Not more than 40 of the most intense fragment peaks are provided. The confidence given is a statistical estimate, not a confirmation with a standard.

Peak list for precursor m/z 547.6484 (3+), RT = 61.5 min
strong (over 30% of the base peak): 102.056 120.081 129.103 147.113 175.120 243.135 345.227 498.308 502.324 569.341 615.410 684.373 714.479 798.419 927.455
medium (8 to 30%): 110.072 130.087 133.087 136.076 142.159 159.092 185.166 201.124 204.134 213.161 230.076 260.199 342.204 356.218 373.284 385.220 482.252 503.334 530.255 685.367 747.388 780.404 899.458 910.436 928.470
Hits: {"IRDIADNEVIELLK": 0.99}
Theoretical neutral mass: 1639.9145 Da
Precursor error: +5.4 ppm
Explained intensity: 72%
Cleavages seen: 11 of 13
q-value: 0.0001
From protein: Mitochondrial inner membrane i-AAA protease supercomplex subunit YME1 (YME1, P32795)
Protein positions: 655-668
Observed mass: 1639.923 Da
Residues the ladder does not order: I1-D3
Ions assigned: 102.056 -> imm. E, 129.103 -> y1-H2O+, 130.087 -> y1-NH3+, 147.113 -> y1+, 185.166 -> int VI-CO, 213.161 -> int VI, 230.076 -> int DN, 243.135 -> int IE, 260.199 -> y2+, 342.204 -> int EVI, 356.218 -> int IEL, 373.284 -> y3+, 385.220 -> b3+, 498.308 -> b4+, 502.324 -> y4+, 569.341 -> b5+, 615.410 -> y5+, 684.373 -> b6+, 714.479 -> y6+, 780.404 -> b7-H2O+, 798.419 -> b7+, 899.458 -> a8+, 910.436 -> b8-NH3+, 927.455 -> b8+

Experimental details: The analysed material came from Saccharomyces cerevisiae. Sample details: material: mitochondria; genotype: fmp40 deletion; method: Orbitrap Exploris 480, DDA positive mode. For digestion, trypsin was used. The spectra were recorded with HCD fragmentation.